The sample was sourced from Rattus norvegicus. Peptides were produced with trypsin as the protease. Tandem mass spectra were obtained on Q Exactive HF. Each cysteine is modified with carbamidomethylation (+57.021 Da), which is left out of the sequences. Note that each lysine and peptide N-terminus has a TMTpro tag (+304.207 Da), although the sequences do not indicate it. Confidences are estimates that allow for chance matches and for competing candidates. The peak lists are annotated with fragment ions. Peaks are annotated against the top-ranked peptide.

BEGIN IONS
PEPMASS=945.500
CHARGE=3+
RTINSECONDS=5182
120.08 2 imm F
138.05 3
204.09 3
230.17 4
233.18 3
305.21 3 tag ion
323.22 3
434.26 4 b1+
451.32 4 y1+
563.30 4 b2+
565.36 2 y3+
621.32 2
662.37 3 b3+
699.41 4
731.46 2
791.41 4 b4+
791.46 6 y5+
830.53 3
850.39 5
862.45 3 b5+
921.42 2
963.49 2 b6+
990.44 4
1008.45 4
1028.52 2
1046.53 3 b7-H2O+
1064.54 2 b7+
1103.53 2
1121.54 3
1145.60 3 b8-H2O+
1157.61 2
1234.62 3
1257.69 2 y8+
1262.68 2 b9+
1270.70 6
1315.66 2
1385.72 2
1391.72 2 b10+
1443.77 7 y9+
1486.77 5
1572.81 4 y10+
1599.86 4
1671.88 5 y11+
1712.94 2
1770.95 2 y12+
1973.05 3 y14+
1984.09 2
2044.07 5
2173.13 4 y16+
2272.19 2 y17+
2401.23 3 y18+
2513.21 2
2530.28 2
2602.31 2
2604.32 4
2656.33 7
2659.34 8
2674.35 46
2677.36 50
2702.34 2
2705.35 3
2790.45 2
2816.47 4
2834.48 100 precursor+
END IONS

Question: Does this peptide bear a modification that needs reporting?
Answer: Nope.

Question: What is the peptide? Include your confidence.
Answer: EEVEATTVVEWFYRPEGGK
P(correct): 0.99

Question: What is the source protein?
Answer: Sodium channel regulatory subunit beta-3 (Scn3b, Q9JK00), residues 52 to 70.